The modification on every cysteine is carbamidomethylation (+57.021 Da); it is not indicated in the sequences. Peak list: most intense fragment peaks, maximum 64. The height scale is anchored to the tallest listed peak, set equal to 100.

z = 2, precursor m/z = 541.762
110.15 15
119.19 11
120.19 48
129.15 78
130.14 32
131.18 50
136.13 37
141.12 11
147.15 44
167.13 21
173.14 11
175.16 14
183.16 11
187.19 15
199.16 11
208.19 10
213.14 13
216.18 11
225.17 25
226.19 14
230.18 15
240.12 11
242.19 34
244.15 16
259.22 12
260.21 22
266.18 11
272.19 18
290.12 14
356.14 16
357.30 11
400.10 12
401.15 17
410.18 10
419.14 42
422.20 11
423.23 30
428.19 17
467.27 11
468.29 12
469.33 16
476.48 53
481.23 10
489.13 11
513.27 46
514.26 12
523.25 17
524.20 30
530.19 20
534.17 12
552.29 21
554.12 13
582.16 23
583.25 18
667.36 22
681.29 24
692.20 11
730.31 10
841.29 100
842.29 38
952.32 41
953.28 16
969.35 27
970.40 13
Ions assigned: 147.15 -> y1; 260.21 -> y2; 423.23 -> y3; 552.29 -> y4; 681.29 -> y5; 841.29 -> y6; 969.35 -> y7; 129.15 -> y1-H2O; 225.17 -> b2-NH3; 513.27 -> b4-H2O; 242.19 -> b2 or y2-H2O; 136.13 -> imm(Y); 514.26 -> b4-H2O 13C; 842.29 -> y6 13C; 970.40 -> y7 13C
Proposed peptide: IQCEEYLK
Match confidence: 99%
Runners-up: none
Formula: C47H75N11O16S | Theoretical neutral mass: 1081.5114 Da | Bond coverage: 7 of 7 | Neutral mass: 1081.509 Da | Order not fixed by the main ion series: none

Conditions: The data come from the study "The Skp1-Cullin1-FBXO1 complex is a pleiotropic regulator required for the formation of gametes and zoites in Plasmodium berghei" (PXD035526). Sample organism: Plasmodium berghei anka. Sample details: strain: ANKA; extract: anti-HA co-immunoprecipitation. Expect fragment mass errors of up to 0.5 m/z.